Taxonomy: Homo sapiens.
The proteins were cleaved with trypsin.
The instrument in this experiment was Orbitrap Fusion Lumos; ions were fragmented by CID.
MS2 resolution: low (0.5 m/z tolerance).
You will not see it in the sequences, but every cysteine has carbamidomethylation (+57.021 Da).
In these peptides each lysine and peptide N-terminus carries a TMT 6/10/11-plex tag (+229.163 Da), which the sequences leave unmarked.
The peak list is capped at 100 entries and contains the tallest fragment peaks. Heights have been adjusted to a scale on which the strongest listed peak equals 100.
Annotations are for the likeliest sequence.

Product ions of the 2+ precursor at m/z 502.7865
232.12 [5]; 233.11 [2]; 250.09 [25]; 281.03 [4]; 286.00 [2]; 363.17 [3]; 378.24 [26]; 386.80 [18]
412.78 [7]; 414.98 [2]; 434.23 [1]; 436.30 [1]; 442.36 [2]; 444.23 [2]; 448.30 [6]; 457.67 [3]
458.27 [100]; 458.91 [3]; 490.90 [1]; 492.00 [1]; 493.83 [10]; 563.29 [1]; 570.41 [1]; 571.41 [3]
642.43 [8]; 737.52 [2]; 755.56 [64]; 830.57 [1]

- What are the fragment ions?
  y2 +CA (250.09), y3 +L (363.17), b2 +LV (442.36), b3 +E (571.41), b4 +A (642.43), b5 +L (755.56), y2-H2O (232.12), b5-H2O (737.52), parent-H2O++ (493.83)

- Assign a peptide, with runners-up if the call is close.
  LVEALCA
Estimated probability: 0.98

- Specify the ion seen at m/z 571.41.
  The ion b3 gives the peak at m/z 571.41; it corresponds to the first 3 residues (LVE), charge 1+.